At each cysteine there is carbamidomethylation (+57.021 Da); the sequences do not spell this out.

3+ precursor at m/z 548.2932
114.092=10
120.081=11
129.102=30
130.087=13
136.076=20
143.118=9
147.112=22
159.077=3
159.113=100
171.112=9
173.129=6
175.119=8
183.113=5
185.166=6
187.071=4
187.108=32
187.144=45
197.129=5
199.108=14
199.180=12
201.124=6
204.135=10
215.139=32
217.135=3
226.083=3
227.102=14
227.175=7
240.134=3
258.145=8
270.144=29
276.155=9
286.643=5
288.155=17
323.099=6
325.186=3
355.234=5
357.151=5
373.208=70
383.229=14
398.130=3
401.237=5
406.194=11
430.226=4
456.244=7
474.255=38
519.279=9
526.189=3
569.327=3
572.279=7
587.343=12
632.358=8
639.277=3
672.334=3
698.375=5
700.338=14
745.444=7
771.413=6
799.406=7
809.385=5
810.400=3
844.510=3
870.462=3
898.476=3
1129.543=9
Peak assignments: 159.11 a2, 373.21 y3, 187.14 int(TL-CO), 474.26 y4, 215.14 int(TL), 187.11 b2, 129.10 y1-H2O, 270.14 b3-H2O, 147.11 y1, 288.16 b3, 227.10 int(PE), 383.23 b4-H2O, 199.11 int(TP), 130.09 y1-NH3, 199.18 int(LL-CO), 587.34 y5, 143.12 int(LG-CO), 1129.54 y10, 276.16 y2, 171.11 int(LG), 519.28 y14 3+, 258.15 y2-H2O, 227.18 int(LL), 456.24 y4-H2O, 201.12 int(VT), 173.13 int(VT-CO), 197.13 int(TL-H2O), 401.24 b4, 357.15 int(NNQ), 698.38 y6-NH3, 183.11 int(VT-H2O), 187.07 int(GE), 159.08 int(GE-CO), 569.33 y5-H2O
Proposed peptide: SVTLLGENNQITPEK
Posterior probability: 99%
Modified residues: none | Elemental formula: C70H119N19O26 | Monoisotopic mass: 1641.8574 Da | Precursor error: +0.2 ppm | Explained intensity: 77% | Cleavages seen: 10 of 14 | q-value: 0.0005 | Residues the ladder does not order: G6-Q10

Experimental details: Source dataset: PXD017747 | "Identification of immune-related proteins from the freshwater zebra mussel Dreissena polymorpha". The sample comes from Dreissena polymorpha. Digestion: trypsin. Acquisition instrument: Q Exactive HF.